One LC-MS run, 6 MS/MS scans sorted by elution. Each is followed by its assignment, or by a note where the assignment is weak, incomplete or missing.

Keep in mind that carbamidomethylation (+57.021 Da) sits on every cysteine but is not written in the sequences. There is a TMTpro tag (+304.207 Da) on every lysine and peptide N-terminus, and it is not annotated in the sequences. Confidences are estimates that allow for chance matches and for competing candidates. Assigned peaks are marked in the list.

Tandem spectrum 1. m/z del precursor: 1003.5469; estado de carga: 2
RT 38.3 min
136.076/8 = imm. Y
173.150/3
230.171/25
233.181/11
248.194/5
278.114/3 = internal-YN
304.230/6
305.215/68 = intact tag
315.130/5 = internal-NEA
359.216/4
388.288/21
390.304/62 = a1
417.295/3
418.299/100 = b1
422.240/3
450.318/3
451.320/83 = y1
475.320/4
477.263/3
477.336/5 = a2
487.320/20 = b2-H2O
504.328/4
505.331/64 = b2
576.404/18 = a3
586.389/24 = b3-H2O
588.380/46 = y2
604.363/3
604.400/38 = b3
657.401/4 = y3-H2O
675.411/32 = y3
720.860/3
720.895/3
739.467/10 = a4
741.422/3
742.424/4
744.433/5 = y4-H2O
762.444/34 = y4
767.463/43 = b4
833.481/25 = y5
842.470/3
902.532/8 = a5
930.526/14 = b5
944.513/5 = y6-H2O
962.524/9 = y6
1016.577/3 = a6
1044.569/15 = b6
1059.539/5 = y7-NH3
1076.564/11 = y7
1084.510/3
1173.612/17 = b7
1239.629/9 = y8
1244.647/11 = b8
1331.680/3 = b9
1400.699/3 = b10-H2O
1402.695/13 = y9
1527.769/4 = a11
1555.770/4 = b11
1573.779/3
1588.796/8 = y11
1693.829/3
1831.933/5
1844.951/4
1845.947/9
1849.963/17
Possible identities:
  ISVYYNEASSHK (almost certain)
Bonds covered: 11 of 11

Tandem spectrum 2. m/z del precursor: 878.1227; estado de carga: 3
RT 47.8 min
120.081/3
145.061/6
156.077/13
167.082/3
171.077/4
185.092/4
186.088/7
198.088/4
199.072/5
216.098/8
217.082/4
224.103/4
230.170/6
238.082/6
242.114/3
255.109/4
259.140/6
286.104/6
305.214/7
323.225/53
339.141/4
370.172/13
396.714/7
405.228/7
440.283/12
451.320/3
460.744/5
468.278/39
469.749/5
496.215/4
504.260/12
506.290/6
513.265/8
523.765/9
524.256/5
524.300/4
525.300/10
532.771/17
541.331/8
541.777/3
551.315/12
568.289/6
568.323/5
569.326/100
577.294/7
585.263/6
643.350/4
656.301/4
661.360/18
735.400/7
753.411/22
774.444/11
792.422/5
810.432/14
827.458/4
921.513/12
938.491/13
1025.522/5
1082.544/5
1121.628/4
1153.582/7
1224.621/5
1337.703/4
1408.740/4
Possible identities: none found

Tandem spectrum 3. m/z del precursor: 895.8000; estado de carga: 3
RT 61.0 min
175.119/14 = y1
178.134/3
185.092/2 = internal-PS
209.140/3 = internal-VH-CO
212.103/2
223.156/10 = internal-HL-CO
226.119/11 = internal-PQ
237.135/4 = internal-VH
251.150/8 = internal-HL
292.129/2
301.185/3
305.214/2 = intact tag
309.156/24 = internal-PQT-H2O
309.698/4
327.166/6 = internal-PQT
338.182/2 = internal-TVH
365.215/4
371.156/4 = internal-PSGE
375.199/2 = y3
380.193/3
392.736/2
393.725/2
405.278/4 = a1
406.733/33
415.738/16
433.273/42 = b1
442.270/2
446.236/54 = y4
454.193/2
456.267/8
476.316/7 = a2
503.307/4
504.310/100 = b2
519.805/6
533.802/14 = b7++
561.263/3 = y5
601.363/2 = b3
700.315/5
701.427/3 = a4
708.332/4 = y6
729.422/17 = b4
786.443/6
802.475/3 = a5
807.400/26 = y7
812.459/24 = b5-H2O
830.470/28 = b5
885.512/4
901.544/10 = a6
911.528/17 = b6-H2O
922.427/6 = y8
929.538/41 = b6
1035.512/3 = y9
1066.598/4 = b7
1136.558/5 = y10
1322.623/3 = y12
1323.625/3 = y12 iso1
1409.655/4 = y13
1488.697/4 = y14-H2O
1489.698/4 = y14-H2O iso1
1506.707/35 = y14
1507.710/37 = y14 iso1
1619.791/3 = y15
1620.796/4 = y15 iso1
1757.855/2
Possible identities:
  QAPQTVHLPSGETLDVFDAAER (almost certain)
Bonds covered: 19 of 21

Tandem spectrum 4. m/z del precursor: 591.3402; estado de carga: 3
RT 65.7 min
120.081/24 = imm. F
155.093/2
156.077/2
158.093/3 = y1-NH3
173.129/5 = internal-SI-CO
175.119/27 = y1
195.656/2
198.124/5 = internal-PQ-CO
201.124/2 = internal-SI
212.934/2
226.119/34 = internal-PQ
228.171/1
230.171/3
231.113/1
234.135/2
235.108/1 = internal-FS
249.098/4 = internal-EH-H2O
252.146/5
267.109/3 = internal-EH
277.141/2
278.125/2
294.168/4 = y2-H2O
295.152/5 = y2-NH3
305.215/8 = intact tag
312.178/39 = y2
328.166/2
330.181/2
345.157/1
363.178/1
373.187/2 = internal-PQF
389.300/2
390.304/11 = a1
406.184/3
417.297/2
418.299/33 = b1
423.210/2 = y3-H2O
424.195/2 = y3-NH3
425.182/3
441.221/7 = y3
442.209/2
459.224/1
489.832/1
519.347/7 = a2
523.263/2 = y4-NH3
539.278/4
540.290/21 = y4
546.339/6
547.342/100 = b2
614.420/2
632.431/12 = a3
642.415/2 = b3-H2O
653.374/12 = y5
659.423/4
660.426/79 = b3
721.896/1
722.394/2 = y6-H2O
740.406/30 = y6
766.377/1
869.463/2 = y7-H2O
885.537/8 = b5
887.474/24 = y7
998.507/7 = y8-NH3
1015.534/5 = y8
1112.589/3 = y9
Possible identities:
  IELPQFSIVEHR (almost certain)
Bonds covered: 11 of 11

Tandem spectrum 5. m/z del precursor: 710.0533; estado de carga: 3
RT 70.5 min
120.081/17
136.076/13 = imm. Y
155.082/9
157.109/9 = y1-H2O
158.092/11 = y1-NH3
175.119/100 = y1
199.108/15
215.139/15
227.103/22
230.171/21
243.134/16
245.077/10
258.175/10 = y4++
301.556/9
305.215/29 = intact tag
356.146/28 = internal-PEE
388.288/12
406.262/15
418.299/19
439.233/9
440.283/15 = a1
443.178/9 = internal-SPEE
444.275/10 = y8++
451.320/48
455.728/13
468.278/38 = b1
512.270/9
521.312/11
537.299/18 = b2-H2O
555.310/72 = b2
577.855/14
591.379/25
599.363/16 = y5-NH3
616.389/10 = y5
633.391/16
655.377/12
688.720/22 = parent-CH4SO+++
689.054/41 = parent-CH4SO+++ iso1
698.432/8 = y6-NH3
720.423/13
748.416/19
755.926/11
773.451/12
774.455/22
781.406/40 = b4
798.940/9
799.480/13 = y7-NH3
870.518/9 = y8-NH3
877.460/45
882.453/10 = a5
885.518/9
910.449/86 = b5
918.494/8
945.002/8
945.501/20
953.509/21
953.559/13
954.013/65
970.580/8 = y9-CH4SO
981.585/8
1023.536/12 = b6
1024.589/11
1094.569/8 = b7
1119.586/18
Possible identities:
  YSPEEIAM[+15.9949]ATVTALRR (almost certain)
Bonds covered: 10 of 15
Probably co-isolated: TLNDELEIIEGM[+15.9949]K/3 at m/z 710.39, with y1 451.32, b3 633.39, y3 655.38, b4 748.42, b5 877.46, b7 1119.59

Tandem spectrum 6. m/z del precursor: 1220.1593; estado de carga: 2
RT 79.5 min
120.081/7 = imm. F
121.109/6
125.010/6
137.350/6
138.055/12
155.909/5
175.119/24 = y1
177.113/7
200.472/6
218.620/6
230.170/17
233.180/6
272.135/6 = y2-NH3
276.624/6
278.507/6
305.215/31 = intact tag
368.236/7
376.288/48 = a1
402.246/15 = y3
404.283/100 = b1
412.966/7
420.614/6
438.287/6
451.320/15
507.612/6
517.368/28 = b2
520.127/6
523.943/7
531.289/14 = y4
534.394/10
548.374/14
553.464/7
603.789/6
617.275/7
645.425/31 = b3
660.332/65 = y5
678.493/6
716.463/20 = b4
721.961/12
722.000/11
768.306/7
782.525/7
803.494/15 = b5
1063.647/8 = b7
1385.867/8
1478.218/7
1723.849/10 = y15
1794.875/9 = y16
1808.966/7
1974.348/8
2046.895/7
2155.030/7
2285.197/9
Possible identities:
  VLQASFLNSSVLTDEELNR (almost certain)
Bonds covered: 10 of 18

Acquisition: Organism: Rattus norvegicus. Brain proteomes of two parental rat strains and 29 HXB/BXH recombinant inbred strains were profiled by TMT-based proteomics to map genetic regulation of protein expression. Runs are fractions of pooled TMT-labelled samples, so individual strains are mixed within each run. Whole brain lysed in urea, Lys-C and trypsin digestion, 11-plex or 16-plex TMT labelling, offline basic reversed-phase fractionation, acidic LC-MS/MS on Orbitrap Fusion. Sample conditions: material: whole brain. Proteolysis: trypsin. How were the spectra acquired? On Orbitrap Fusion, using HCD.